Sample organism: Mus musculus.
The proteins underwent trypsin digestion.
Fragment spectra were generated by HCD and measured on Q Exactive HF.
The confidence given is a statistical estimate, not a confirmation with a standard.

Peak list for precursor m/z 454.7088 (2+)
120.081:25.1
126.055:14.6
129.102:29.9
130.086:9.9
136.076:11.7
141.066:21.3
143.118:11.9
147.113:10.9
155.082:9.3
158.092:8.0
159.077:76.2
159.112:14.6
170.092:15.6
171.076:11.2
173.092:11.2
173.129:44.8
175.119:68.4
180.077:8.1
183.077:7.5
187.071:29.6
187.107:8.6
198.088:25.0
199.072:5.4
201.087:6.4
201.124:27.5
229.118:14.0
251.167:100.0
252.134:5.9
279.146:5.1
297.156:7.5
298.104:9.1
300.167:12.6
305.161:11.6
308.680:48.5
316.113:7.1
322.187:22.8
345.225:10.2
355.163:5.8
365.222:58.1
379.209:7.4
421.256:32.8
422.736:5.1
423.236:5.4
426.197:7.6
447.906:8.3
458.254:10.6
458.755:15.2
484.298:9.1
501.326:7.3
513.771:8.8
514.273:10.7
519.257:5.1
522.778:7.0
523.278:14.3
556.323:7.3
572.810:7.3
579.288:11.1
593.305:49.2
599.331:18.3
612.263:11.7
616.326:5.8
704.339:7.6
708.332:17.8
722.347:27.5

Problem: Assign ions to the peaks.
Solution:
* 120.081 = imm(F)
* 158.092 = y1-NH3
* 159.077 = a2
* 175.119 = y1
* 187.071 = b2
* 297.156 = y5^2
* 298.104 = b3-H2O
* 305.161 = y2-NH3
* 316.113 = b3
* 322.187 = y2
* 421.256 = y3
* 519.257 = y4-NH3
* 593.305 = y5
* 704.339 = y6-H2O
* 722.347 = y6

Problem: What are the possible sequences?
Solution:
1) DAEGDVFR 98%

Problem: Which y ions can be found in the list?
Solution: y1, y2, y3, y5 and y6.

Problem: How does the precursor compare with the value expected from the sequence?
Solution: Calc. m/z 454.7091, error -0.6 ppm.

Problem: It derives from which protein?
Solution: Methylmalonate-semialdehyde/malonate-semialdehyde dehydrogenase [acylating], mitochondrial (Aldh6a1, Q9EQ20), residues 133 to 140.

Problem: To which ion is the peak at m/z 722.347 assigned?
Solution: The identity of the m/z 722.347 peak is y6: the last 6 residues (EGDVFR), charge 1+.